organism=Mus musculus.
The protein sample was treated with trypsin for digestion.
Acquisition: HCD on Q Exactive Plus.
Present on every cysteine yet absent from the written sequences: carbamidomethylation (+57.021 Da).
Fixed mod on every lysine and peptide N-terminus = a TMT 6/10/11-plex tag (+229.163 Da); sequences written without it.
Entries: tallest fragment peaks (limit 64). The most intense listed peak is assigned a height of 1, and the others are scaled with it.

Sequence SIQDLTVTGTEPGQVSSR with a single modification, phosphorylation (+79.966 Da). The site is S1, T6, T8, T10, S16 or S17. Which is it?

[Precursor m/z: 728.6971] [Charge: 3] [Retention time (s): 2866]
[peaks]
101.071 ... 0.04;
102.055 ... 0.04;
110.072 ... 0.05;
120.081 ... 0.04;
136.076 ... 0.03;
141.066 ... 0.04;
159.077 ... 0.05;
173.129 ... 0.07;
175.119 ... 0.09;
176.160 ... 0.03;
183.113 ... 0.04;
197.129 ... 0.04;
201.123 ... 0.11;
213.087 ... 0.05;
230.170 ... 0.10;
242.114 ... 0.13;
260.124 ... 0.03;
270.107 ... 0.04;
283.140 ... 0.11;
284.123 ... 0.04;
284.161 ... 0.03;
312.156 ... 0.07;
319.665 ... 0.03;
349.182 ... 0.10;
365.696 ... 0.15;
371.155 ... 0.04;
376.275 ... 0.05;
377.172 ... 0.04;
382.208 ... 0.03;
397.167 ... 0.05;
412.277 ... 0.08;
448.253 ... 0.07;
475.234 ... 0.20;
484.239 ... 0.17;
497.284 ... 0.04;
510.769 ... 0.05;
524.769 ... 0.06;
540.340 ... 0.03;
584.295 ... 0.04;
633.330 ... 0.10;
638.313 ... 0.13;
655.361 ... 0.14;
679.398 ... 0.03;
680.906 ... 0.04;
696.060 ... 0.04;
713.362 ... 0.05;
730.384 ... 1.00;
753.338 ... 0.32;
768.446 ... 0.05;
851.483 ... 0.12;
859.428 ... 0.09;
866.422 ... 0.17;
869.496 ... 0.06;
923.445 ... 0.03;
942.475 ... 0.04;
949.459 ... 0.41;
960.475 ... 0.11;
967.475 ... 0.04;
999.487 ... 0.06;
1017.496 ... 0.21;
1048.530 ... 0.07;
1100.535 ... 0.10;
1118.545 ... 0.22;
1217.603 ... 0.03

b3 at 638.313, b4 at 753.338 and b5 at 866.422 can be matched with the modification on S1, but not with it on T6. b4 at 753.338, b5 at 866.422 and y11 at 1118.545 will fit S1 but will not fit T8. b4 at 753.338, y10 at 1017.496 and y11 at 1118.545 can be explained by S1 but not by T10. The location is S1: S[Phospho]IQDLTVTGTEPGQVSSR.

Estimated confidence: 0.99
Assigned peaks: {"Q immonium": 101.071, "E immonium": 102.055, "internal TG-H2O": 141.066, "internal TG": 159.077, "internal TV-CO": 173.129, "y1": 175.119, "internal TV-H2O": 183.113, "internal TV": 201.123, "cleaved tag": 230.170, "internal TGT-H2O": 242.114, "internal TGT": 260.124, "internal PGQ": 283.140, "internal EPG": 284.123, "y3": 349.182, "y7(2+)": 365.696, "internal PGQV": 382.208, "b1": 397.167, "b2-H3PO4": 412.277, "y4": 448.253, "b3-H3PO4": 540.340, "y6": 633.330, "b3": 638.313, "b4-H3PO4": 655.361, "y7-NH3": 713.362, "y7": 730.384, "b4": 753.338, "b5-H3PO4": 768.446, "y8": 859.428, "b5": 866.422, "b6-H3PO4": 869.496, "b6-H2O": 949.459, "y9": 960.475, "b6": 967.475, "y10-H2O": 999.487, "y10": 1017.496, "b7-H2O": 1048.530, "y11-H2O": 1100.535, "y11": 1118.545, "y12": 1217.603}